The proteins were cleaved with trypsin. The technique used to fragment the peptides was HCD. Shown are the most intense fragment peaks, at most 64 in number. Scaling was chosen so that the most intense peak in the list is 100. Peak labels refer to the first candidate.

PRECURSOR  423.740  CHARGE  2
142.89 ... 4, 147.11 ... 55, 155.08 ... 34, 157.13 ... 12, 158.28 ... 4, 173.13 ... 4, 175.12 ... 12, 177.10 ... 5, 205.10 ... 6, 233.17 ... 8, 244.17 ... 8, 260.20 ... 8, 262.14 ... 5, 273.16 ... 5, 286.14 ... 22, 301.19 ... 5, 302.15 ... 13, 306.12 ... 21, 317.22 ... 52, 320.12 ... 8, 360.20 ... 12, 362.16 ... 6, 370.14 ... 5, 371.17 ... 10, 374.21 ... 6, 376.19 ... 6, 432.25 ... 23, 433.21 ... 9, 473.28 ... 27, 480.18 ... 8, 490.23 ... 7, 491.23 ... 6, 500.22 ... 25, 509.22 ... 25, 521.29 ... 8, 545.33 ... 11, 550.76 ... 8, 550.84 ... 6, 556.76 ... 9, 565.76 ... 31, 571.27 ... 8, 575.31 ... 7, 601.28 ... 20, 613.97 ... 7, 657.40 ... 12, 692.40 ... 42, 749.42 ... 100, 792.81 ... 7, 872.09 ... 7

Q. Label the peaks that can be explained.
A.
| m/z | ion |
|---|---|
| 749.42 | y7 |
| 147.11 | y1 |
| 317.22 | y3 |
| 692.40 | y6 |
| 155.08 | b2 |
| 432.25 | y4 |
| 286.14 | internal LDG |
| 302.15 | b3 |
| 545.33 | y5 |
| 433.21 | internal GFLD |
| 260.20 | y2 |
| 205.10 | internal GF |
| 376.19 | internal FLD |
| 177.10 | internal GF-28 |

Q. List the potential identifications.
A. PGFLDGLK [very high, 99%]